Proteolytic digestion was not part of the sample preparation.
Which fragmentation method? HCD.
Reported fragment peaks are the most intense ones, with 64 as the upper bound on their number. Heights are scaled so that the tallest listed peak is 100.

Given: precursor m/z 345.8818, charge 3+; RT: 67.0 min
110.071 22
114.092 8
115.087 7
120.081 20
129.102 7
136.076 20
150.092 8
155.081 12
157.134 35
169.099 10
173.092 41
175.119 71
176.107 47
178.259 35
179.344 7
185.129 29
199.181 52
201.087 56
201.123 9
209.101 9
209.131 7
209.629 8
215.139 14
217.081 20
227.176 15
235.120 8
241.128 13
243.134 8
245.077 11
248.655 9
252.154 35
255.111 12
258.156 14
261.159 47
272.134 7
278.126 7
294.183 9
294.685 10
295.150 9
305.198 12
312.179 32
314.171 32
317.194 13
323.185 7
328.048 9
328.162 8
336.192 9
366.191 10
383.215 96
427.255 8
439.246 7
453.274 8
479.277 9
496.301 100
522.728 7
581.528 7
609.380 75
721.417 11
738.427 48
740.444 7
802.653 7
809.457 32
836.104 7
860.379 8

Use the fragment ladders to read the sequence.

A precursor at m/z 345.8818 with charge 3+ means a neutral mass of 1034.624 Da.

y-ion ladder, read starting at the C-terminus, from H2O plus a proton (19.018):
y1 175.119: +156.101 = R
y2 312.179: +137.060 = H
y3 383.215: +71.036 = A
y4 496.301: +113.086 = L/I
y5 609.380: +113.079 = L/I
y6 738.427: +129.047 = E
y7 809.457: +71.030 = A
Interval from the last y ion to the full peptide (MH+): 226.17 = maybe L/I + L/I

b series (read from the N-terminus; start 1.007, a proton):
b2 227.176: +226.169 = maybe L/I + L/I
b4 427.255: +200.079 = a gap that could be A + E, or C + P

Reading, N- to C-terminus: <gap 226.169>AELLAHR (unresolved stretches are given as masses). L is written for L/I.

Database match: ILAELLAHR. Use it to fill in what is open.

226.169 Da is IL, whose residues add up to 226.168.
The peptide's calculated mass is 1034.624 Da.

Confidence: high
What each peak is: 175.119: y1, 312.179: y2, 383.215: y3, 496.301: y4, 248.655: y4(2+), 609.380: y5, 305.198: y5(2+), 738.427: y6, 809.457: y7, 227.176: b2, 427.255: b4, 295.150: y2-NH3, 366.191: y3-NH3, 479.277: y4-NH3, 199.181: a2, 157.134: int LA-CO, 173.092: int AE-CO, 185.129: int LA, 201.087: int AE, 209.101: int AH, 215.139: int EL-CO, 243.134: int EL, 314.171: int LAE, 110.071: immonium H